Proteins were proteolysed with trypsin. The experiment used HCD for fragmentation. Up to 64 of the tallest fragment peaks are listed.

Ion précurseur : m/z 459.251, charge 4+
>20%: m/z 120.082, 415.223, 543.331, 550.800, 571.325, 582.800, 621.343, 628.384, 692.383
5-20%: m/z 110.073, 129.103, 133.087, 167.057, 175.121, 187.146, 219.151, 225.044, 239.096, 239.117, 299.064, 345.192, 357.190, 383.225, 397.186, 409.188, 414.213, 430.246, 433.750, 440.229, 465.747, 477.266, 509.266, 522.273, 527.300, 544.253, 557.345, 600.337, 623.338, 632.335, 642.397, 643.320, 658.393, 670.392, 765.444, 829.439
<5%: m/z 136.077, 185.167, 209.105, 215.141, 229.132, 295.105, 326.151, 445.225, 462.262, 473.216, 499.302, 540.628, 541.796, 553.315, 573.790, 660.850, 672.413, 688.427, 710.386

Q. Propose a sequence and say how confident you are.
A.
- RAETLVFSTHAVISM[Oxidation]R [0.99]

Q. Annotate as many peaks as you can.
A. 175.121 -> y1, 409.188 -> y3, 522.273 -> y4, 621.343 -> y5, 692.383 -> y6, 829.439 -> y7, 415.223 -> y7++, 465.747 -> y8++, 509.266 -> y9++, 582.800 -> y10++, 632.335 -> y11++, 357.190 -> b3, 571.325 -> b5, 670.392 -> b6, 345.192 -> y3-CH4SO, 557.345 -> y5-CH4SO, 628.384 -> y6-CH4SO, 765.444 -> y7-CH4SO, 383.225 -> y7-CH4SO++, 433.750 -> y8-CH4SO++, 477.266 -> y9-CH4SO++, 550.800 -> y10-CH4SO++, 573.790 -> y10-H2O++, 600.337 -> y11-CH4SO++, 623.338 -> y11-H2O++, 440.229 -> b4-H2O, 553.315 -> b5-H2O, 543.331 -> a5, 642.397 -> a6, 187.146 -> internal-TL-CO, 209.105 -> internal-HA, 215.141 -> internal-TL, 239.117 -> internal-TH, 326.151 -> internal-STH, 397.186 -> internal-STHA, 473.216 -> internal-FSTH, 110.073 -> imm H, 120.082 -> imm F

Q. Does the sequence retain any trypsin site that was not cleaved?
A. The sequence shows 1: after R1.